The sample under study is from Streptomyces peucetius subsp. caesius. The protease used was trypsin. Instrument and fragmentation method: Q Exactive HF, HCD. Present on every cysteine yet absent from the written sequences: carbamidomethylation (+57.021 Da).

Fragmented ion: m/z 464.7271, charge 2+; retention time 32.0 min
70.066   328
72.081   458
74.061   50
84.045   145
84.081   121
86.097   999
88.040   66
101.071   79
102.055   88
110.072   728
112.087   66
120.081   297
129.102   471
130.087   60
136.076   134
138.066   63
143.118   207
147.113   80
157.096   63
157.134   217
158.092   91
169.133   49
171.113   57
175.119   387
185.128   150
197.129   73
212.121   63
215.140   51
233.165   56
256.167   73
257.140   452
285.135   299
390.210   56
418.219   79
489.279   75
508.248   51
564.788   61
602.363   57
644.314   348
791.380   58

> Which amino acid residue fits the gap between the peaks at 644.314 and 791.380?
The peaks are 147.066 apart, matching phenylalanine (F) with residue mass 147.068.

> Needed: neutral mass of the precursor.
That works out to 927.440 Da: (m/z − 1.00728) × 2.

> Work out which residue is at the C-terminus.
R, that is, arginine.

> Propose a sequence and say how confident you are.
1. HFPEGWR, probability 95%

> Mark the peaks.
175.12 y1 | 418.22 y3 | 644.31 y5 | 791.38 y6 | 285.14 b2 | 158.09 y1-NH3 | 257.14 a2 | 70.07 imm(P) | 84.05 imm(E-H2O) | 102.06 imm(E) | 110.07 imm(H) | 112.09 imm(R-NH3) | 120.08 imm(F)

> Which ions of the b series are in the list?
b2.

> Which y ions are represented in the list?
y1, y3, y5 and y6.